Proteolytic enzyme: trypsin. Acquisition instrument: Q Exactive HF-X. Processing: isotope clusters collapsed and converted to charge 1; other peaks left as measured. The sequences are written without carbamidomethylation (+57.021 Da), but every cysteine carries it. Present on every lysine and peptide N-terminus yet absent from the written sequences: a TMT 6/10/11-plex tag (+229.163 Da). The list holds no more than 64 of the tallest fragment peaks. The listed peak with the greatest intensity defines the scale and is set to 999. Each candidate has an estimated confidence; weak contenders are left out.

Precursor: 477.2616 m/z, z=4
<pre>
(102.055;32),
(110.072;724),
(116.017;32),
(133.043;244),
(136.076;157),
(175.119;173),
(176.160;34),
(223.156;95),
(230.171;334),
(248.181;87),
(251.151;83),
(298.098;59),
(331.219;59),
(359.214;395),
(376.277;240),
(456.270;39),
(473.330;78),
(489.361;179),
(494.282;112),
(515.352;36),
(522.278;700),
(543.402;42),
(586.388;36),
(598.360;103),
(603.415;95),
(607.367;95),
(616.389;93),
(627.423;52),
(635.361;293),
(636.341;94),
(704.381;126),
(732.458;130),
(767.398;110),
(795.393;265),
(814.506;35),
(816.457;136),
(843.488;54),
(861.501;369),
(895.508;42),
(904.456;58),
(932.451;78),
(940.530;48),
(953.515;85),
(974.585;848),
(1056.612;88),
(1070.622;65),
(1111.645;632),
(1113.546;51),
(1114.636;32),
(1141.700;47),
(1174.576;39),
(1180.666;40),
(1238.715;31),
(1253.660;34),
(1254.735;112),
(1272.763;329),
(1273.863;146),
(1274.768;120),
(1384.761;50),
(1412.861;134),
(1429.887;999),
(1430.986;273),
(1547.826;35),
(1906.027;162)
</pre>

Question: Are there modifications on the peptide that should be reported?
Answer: No, none.

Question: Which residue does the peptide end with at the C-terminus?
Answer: Arginine (R)

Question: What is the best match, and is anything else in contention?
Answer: EYLCHLEEAKR, confident, 99%

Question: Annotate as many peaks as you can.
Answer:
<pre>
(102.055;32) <imm(E)>,
(110.072;724) <imm(H)>,
(116.017;32) <none>,
(133.043;244) <imm(C(cam))>,
(136.076;157) <imm(Y)>,
(175.119;173) <y1>,
(176.160;34) <none>,
(223.156;95) <HL-CO internal>,
(230.171;334) <whole tag>,
(248.181;87) <none>,
(251.151;83) <HL internal>,
(298.098;59) <CH internal>,
(331.219;59) <a1>,
(359.214;395) <b1>,
(376.277;240) <none>,
(456.270;39) <none>,
(473.330;78) <none>,
(489.361;179) <none>,
(494.282;112) <a2>,
(515.352;36) <y2-NH3>,
(522.278;700) <b2>,
(543.402;42) <none>,
(586.388;36) <y3-NH3>,
(598.360;103) <none>,
(603.415;95) <y3>,
(607.367;95) <a3>,
(616.389;93) <none>,
(627.423;52) <none>,
(635.361;293) <b3>,
(636.341;94) <y8^2+>,
(704.381;126) <none>,
(732.458;130) <y4>,
(767.398;110) <a4>,
(795.393;265) <b4>,
(814.506;35) <none>,
(816.457;136) <none>,
(843.488;54) <y5-H2O>,
(861.501;369) <y5>,
(895.508;42) <none>,
(904.456;58) <a5>,
(932.451;78) <b5>,
(940.530;48) <none>,
(953.515;85) <parent^2+>,
(974.585;848) <y6>,
(1056.612;88) <none>,
(1070.622;65) <none>,
(1111.645;632) <y7>,
(1113.546;51) <none>,
(1114.636;32) <none>,
(1141.700;47) <none>,
(1174.576;39) <b7>,
(1180.666;40) <none>,
(1238.715;31) <none>,
(1253.660;34) <y8-H2O>,
(1254.735;112) <none>,
(1272.763;329) <none>,
(1273.863;146) <none>,
(1274.768;120) <none>,
(1384.761;50) <y9>,
(1412.861;134) <none>,
(1429.887;999) <none>,
(1430.986;273) <none>,
(1547.826;35) <y10>,
(1906.027;162) <parent>
</pre>

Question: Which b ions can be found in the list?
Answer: b1, b2, b3, b4, b5 and b7.

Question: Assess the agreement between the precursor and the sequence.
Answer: m/z (calc) = 477.2619; error = -0.6 ppm.

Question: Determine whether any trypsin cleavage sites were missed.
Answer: 1 altogether: after K10.